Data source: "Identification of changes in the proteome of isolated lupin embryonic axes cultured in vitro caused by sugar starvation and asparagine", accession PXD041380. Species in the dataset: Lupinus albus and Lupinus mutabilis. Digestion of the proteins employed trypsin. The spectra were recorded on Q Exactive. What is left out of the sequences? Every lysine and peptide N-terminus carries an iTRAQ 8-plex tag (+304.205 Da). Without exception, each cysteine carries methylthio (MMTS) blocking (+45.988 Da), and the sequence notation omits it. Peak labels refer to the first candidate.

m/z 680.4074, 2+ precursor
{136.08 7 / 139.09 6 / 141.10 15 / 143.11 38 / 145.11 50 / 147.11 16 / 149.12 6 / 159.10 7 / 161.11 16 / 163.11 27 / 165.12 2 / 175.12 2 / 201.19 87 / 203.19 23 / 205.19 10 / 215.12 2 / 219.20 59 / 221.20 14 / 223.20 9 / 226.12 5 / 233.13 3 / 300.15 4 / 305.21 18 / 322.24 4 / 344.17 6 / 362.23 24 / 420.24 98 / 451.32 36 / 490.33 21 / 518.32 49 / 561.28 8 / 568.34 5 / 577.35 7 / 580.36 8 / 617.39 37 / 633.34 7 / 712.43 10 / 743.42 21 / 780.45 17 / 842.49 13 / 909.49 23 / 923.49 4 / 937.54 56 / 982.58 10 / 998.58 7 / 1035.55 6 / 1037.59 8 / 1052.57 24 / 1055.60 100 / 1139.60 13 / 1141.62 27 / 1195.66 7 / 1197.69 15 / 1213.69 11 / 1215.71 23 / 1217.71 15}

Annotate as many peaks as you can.
| m/z | ion |
|---|---|
| 451.32 | y1 |
| 580.36 | y2 |
| 743.42 | y3 |
| 842.49 | y4 |
| 998.58 | y6 |
| 518.32 | b3 |
| 617.39 | b4 |
| 780.45 | b5 |
| 909.49 | b6 |
| 490.33 | a3 |
| 136.08 | imm(Y) |
| 305.21 | cleaved tag |

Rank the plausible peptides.
GGVVYEK
Assignment confidence: secure, 99%

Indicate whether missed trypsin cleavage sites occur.
Missed cleavages: none.

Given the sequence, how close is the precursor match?
We calculate m/z 680.4082, so the error is -1.2 ppm.

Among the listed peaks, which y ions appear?
y1, y2, y3, y4 and y6.